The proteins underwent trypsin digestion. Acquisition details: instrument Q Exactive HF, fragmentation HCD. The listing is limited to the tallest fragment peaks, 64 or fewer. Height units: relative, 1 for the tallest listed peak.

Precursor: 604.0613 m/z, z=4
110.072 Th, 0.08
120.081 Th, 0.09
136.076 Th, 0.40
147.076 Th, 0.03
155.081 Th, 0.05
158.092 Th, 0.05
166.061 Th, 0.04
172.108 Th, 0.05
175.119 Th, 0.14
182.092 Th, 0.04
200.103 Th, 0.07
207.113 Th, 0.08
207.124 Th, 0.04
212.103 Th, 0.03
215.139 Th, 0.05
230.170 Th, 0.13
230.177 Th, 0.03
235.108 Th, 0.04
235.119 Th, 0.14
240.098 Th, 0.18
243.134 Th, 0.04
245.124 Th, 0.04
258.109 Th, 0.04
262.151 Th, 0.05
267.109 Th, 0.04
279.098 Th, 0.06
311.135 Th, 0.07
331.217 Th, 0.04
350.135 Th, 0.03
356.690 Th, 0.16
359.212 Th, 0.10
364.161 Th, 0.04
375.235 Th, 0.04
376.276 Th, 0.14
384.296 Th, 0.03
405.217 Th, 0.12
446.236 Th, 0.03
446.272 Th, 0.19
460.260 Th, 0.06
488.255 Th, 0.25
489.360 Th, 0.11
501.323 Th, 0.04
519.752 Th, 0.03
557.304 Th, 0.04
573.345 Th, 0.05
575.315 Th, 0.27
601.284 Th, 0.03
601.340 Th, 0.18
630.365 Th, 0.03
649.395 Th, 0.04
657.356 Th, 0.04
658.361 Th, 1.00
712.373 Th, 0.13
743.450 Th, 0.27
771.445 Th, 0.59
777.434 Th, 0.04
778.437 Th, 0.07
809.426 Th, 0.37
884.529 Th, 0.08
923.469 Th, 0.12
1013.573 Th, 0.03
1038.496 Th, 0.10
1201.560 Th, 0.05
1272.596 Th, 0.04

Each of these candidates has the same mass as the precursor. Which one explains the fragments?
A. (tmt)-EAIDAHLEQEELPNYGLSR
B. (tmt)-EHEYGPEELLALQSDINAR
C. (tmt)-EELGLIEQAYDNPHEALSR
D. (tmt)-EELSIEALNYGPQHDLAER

Choose C, (tmt)-EELGLIEQAYDNPHEALSR. Matches (b and y ions) = 6 for A, 2 for B, 22 for C and 4 for D.

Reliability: confident, 99%
Assigned peaks:
Imm-H	110.072
Imm-Y	136.076
y1-NH3	158.092
QA-CO internal	172.108
y1	175.119
QA internal	200.103
AY-CO internal	207.113
PH-CO internal	207.124
NP internal	212.103
EL-CO internal	215.139
whole tag	230.170
AY internal	235.108
PH internal	235.119
EQ-H2O internal	240.098
EL internal	243.134
y2-NH3	245.124
EQ internal	258.109
y2	262.151
HE internal	267.109
YD internal	279.098
a1	331.217
AYD internal	350.135
y6++	356.690
b1	359.212
PHE internal	364.161
y3	375.235
y7++	405.217
y4	446.272
a2	460.260
b2	488.255
y9++	519.752
y5-H2O	557.304
a3	573.345
y5	575.315
y10++	601.284
b3	601.340
a4	630.365
b4	658.361
y6	712.373
a5	743.450
b5	771.445
y7	809.426
b6	884.529
y8	923.469
b7	1013.573
y9	1038.496
y10	1201.560
y11	1272.596